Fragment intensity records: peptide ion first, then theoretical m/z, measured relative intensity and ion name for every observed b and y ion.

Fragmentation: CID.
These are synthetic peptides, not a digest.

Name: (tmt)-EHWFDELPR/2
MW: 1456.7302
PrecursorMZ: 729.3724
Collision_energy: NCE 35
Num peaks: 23
272.17 8 y2
315.17 6 y5++
359.21 15 b1
385.26 29 y3
415.21 3 b4++
472.73 8 b5++
481.74 2 y7++
496.27 24 b2
514.30 99 y4
537.25 11 b6++
550.27 6 y8++
593.79 4 b7++
629.33 19 y5
642.32 8 b8++
682.35 12 b3
776.39 9 y6
829.42 14 b4
944.45 100 b5
962.47 16 y7
1073.49 29 b6
1099.53 29 y8
1186.57 15 b7
1283.63 15 b8

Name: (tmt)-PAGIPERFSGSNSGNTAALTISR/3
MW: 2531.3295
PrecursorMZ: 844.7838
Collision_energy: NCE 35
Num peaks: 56
327.22 3 b1
366.22 9 y7++
375.24 9 y3
398.26 24 b2
416.75 15 y8++
455.28 53 b3
473.77 9 y9++
475.78 21 b7++
476.28 21 y4
502.28 12 y10++
545.80 9 y11++
549.32 9 b8++
568.37 100 b4
589.37 26 y5
592.83 21 b9++
602.82 12 y12++
621.35 6 b10++
646.33 9 y13++
660.40 32 y6
664.86 9 b11++
665.42 18 b5
674.84 9 y14++
718.36 24 y15++
721.88 21 b12++
731.44 53 y7
765.40 29 b13++
791.89 59 y16++
793.91 29 b14++
794.46 79 b6
832.49 21 y8
850.93 18 b15++
869.95 32 y17++
901.46 41 b16++
934.47 15 y18++
936.97 26 b17++
946.53 24 y9
950.56 15 b7
972.49 85 b18++
982.99 59 y19++
1003.55 32 y10
1029.03 41 b19++
1039.53 26 y20++
1068.05 53 y21++
1079.56 29 b20++
1090.59 29 y11
1097.63 6 b8
1103.56 47 y22++
1136.10 12 b21++
1179.62 97 b22++
1184.66 6 b9
1204.63 15 y12
1291.66 6 y13
1348.68 12 y14
1435.71 12 y15
1529.79 6 b13
1582.78 18 y16

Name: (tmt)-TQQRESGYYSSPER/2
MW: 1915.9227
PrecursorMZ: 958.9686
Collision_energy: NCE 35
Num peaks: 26
331.22 8 b1
401.21 17 y3
459.28 12 b2
488.25 12 y4
575.28 17 y5
587.34 17 b3
590.30 12 b8++
671.83 17 b9++
715.35 25 b10++
729.83 8 y12++
738.34 17 y6
743.44 25 b4
758.87 33 b11++
793.86 8 y13++
807.39 12 b12++
871.91 100 b13++
872.48 96 b5
901.41 12 y7
1016.53 8 b7
1045.46 75 y9
1174.50 42 y10
1179.60 12 b8
1342.66 17 b9
1429.69 17 b10
1516.72 25 b11
1742.82 88 b13

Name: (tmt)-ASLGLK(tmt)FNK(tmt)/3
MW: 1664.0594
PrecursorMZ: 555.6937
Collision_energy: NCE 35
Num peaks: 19
301.21 19 b1
376.28 21 y1
388.24 18 b2
490.32 28 y2
497.83 35 y4++
501.32 25 b3
514.85 44 b6++
558.34 7 b4
582.88 59 y6++
588.38 25 b7++
637.39 45 y3
639.42 36 y7++
645.40 53 b8++
671.43 16 b5
682.94 100 y8++
994.64 5 y4
1028.69 2 b6
1164.75 3 y6
1277.83 1 y7

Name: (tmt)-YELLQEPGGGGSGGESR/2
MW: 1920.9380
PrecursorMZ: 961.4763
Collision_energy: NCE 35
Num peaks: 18
765.36 1 y16++
876.50 2 b5
1005.55 100 b6
1046.45 25 y12
1102.60 2 b7
1159.62 4 b8
1174.51 19 y13
1216.64 3 b9
1273.66 3 b10
1287.59 25 y14
1330.68 2 b11
1400.68 21 y15
1417.72 2 b12
1474.74 1 b13
1529.72 13 y16
1531.76 1 b14
1660.80 13 b15
1747.83 5 b16

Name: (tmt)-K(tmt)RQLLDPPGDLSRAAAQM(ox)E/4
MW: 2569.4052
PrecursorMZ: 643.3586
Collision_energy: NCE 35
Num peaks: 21
295.10 7 y2
404.93 33 b6+++
423.15 2 y3
494.19 6 y4
526.98 3 b10+++
565.23 6 y5
587.43 1 b1
593.69 7 b12+++
606.90 85 b6++
631.30 1 y12++
669.40 8 b14+++
679.82 5 y13++
693.08 59 b15+++
716.76 46 b16+++
759.45 100 b17+++
789.97 4 b10++
808.46 38 b18+++
846.51 1 b11++
879.40 2 y8
1212.78 1 b6
1358.64 2 y13

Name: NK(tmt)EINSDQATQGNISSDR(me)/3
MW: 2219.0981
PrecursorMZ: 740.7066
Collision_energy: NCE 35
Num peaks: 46
236.66 1 b2++
239.62 1 y4++
296.16 2 y5++
301.18 2 b3++
304.16 5 y2
357.72 4 b4++
391.19 9 y3
414.74 2 b5++
445.72 4 y8++
458.26 5 b6++
472.31 13 b2
478.23 61 y4
496.24 12 y9++
515.77 18 b7++
531.76 8 y10++
579.80 17 b8++
591.31 16 y5
595.79 13 y11++
601.35 21 b3
615.32 56 b9++
653.31 7 y12++
665.84 70 b10++
696.82 21 y13++
705.35 48 y6
714.43 46 b4
729.87 87 b11++
753.84 8 y14++
758.38 13 b12++
762.37 87 y7
810.38 4 y15++
815.41 12 b13++
828.48 13 b5
871.95 100 b14++
874.91 7 y16++
890.43 35 y8
915.51 23 b6
958.98 5 b16++
991.48 38 y9
1016.49 12 b17++
1030.54 12 b7
1053.53 2 y17++
1062.52 16 y10
1158.60 6 b8
1190.58 2 y11
1229.63 7 b9
1506.68 1 y14

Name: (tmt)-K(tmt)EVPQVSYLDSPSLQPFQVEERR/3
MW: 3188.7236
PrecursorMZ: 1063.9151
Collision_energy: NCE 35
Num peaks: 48
331.22 2 y2
344.69 2 y5++
358.74 2 b2++
408.27 2 b3++
460.26 3 y3
520.83 3 b5++
530.78 2 y8++
570.36 3 b6++
587.43 7 b1
589.31 2 y4
613.88 7 b7++
651.35 5 y10++
688.37 5 y5
695.41 12 b8++
716.47 12 b2
743.39 9 y12++
751.95 2 b9++
786.91 100 y13++
809.47 16 b10++
815.54 21 b3
816.43 10 y6
844.42 3 y14++
852.98 5 b11++
900.97 3 y15++
901.51 3 b12++
912.59 7 b4
945.02 10 b13++
963.50 12 y7
982.50 5 y16++
1001.57 10 b14++
1026.01 12 y17++
1040.65 7 b5
1114.12 2 b16++
1139.72 9 b6
1188.61 14 y9
1226.75 3 b7
1237.64 9 y21++
1251.69 3 b18++
1301.22 2 b19++
1301.70 3 y10
1365.74 5 b20++
1389.81 5 b8
1430.26 7 b21++
1485.78 2 y12
1502.90 3 b9
1508.31 12 b22++
1572.81 7 y13
1617.93 48 b10

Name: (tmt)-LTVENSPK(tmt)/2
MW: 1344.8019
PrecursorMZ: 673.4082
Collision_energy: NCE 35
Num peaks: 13
343.25 44 b1
376.28 24 y1
444.30 43 b2
473.33 100 y2
543.37 39 b3
560.36 23 y3
674.40 1 y4
786.46 39 b5
803.45 47 y5
873.49 39 b6
902.51 28 y6
970.54 2 b7
1003.56 53 y7

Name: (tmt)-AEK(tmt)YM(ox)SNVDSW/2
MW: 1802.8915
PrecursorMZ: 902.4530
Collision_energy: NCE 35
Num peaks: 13
301.21 1 b1
430.25 5 b2
549.31 2 b5++
592.82 1 b6++
649.84 12 b7++
699.38 15 b8++
707.30 1 y6
756.89 100 b9++
787.51 6 b3
800.41 45 b10++
950.57 5 b4
1097.61 2 b5
1374.66 2 y9

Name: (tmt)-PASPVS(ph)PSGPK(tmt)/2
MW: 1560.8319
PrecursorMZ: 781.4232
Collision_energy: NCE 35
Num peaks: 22
376.28 7 y1
398.26 7 b2
473.33 14 y2
485.29 20 b3
490.75 1 y7++
530.35 17 y3
539.28 2 y8++
582.34 2 b4
617.38 2 y4
618.32 1 y10++
681.41 14 b5
714.43 100 y5
848.41 2 b6
881.43 3 y6
945.46 1 b7
980.50 5 y7
1032.50 2 b8
1077.55 7 y8
1089.52 5 b9
1164.59 3 y9
1186.57 2 b10
1235.62 1 y10

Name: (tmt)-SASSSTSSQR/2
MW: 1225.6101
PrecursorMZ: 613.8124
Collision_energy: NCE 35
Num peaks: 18
175.12 32 y1
317.20 39 b1
333.16 18 y6++
388.24 25 b2
390.21 18 y3
475.27 14 b3
477.24 39 y4
562.30 21 b4
578.29 61 y5
649.34 11 b5
665.32 50 y6
750.38 57 b6
752.35 86 y7
837.42 100 b7
839.39 86 y8
910.42 96 y9
924.45 82 b8
1052.51 93 b9

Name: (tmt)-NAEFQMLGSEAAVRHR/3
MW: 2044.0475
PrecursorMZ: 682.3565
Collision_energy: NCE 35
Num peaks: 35
234.64 1 y3++
312.18 6 y2
319.70 1 y5++
344.21 6 b1
355.21 10 y6++
415.25 6 b2
419.74 1 y7++
463.25 2 y8++
468.28 2 y3
491.76 3 y9++
544.29 28 b3
548.30 4 y10++
567.35 3 y4
613.82 6 y11++
638.38 6 y5
691.36 7 b4
709.42 4 y6
751.39 21 y13++
815.91 8 y14++
819.42 32 b5
838.46 7 y7
851.43 17 y15++
867.45 40 b14++
925.50 3 y8
935.98 100 b15++
950.46 22 b6
982.52 4 y9
1063.54 8 b7
1095.60 1 y10
1120.57 3 b8
1207.60 3 b9
1336.64 3 b10
1407.68 1 b11
1478.71 1 b12
1577.78 2 b13